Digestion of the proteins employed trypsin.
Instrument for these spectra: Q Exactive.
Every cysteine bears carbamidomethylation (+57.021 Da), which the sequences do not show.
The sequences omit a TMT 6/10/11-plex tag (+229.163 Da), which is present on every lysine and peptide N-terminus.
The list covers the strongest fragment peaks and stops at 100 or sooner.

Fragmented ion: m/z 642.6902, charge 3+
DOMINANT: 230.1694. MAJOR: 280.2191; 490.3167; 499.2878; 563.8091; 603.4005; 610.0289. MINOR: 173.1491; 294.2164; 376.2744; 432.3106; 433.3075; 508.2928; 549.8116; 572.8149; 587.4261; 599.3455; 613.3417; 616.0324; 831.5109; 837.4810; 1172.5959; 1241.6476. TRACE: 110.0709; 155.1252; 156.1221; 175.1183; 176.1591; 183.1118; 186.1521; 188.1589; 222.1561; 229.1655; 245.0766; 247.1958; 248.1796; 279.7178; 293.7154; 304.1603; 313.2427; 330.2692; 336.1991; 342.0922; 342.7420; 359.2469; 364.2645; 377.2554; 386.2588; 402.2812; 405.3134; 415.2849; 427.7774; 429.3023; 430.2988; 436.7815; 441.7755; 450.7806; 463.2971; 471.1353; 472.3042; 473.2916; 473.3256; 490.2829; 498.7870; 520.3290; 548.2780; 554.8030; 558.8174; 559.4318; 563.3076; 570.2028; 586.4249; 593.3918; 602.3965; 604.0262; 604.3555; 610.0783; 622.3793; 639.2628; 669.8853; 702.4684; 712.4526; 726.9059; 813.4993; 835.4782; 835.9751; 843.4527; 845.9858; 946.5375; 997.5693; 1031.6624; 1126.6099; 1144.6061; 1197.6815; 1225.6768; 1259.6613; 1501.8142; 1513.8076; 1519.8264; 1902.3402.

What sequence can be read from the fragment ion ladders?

Taking the precursor at m/z 642.6902 with its charge of 3+, we get a neutral mass of 1925.049 Da.

y ladder from the C-terminus, baseline water + proton = 19.018:
y1 376.2744: +357.2566 = K(+229.16)
y2 490.3167: +114.0423 = N
y3 603.4005: +113.0838 = L/I
y4 702.4684: +99.0679 = V
y5 831.5109: +129.0425 = E
y6 946.5375: +115.0266 = D
From the final y ion to the whole peptide (MH+): 979.52 = a stretch of undetermined residues

The steps fix [979.52 Da]DEVLNK, where a mass stands for residues that they leave open. Leu and Ile weigh the same, so both are written L.

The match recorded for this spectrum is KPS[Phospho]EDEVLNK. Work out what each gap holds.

- [TMT6plex]-K[TMT6plex]PS[Phospho]E: calculated 979.515, observed 979.52
Peptide mass: 1925.048 Da (calculated).

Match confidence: 0.99
Annotated peaks: 230.1694 -> whole tag, 499.2878 -> b5-H3PO4(2+), 610.0289 -> precursor-H3PO4(3+), 490.3167 -> y2, 603.4005 -> y3, 563.8091 -> b6-H3PO4(2+), 587.4261 -> b1, 376.2744 -> y1, 294.2164 -> b1(2+), 1241.6476 -> y9-H3PO4, 613.3417 -> b7-H3PO4(2+), 831.5109 -> y5, 559.4318 -> a1, 702.4684 -> y4, 377.2554 -> b3-H3PO4(2+), 813.4993 -> y5-H2O, 473.2916 -> y2-NH3, 1126.6099 -> b6-H3PO4, 441.7755 -> b4-H3PO4(2+), 997.5693 -> b5-H3PO4, 946.5375 -> y6, 726.9059 -> b9-H3PO4(2+), 1225.6768 -> b7-H3PO4, 669.8853 -> b8-H3PO4(2+), 245.0766 -> internal ED, 342.7420 -> b2(2+), 548.2780 -> b5(2+), 1144.6061 -> y8-H3PO4, 359.2469 -> y1-NH3, 472.3042 -> y2-H2O